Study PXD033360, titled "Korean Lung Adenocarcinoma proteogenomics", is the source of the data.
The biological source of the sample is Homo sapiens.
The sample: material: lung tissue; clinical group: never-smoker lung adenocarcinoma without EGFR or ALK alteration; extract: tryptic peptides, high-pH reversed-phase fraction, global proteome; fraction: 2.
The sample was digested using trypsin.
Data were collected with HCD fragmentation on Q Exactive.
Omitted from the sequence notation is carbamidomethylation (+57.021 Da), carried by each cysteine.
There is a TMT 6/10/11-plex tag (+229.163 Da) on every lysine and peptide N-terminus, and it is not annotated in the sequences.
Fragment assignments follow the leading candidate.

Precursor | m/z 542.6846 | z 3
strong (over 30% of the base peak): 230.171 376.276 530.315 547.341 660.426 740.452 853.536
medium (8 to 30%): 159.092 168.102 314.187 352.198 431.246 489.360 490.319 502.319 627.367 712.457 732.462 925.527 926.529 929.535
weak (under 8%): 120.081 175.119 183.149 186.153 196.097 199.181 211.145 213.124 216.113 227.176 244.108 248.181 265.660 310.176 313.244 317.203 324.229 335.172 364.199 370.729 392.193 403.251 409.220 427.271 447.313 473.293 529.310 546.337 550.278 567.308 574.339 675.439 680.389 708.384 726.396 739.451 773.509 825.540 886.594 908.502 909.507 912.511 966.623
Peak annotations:
530.32  b3
547.34  y3
740.45  b5
230.17  cleaved tag
853.54  b6
376.28  y1
660.43  y4
502.32  a3
431.25  b2
490.32  y2
712.46  a5
627.37  b4
773.51  y5
199.18  internal IL-CO
825.54  a6
183.15  internal PI-CO
966.62  b7
473.29  y2-NH3
211.15  internal PI
317.20  b1
324.23  internal PIL
265.66  y3-NH3++
227.18  internal IL
403.25  a2
886.59  y6
Top hit: SNVPILILGNK
Conf.: 0.99
Modifications: only the fixed ones; Molecular formula: C69[13C]8H134N16[15N]2O19; Theoretical neutral mass: 1625.0282 Da; Precursor mass error: +2.3 ppm; Bond coverage: 10 of 10; From protein: Small COPII coat GTPase SAR1A (SAR1A, Q9NR31); Residues: 125-135; Protein's organism: Homo sapiens; Observed mass: 1625.032 Da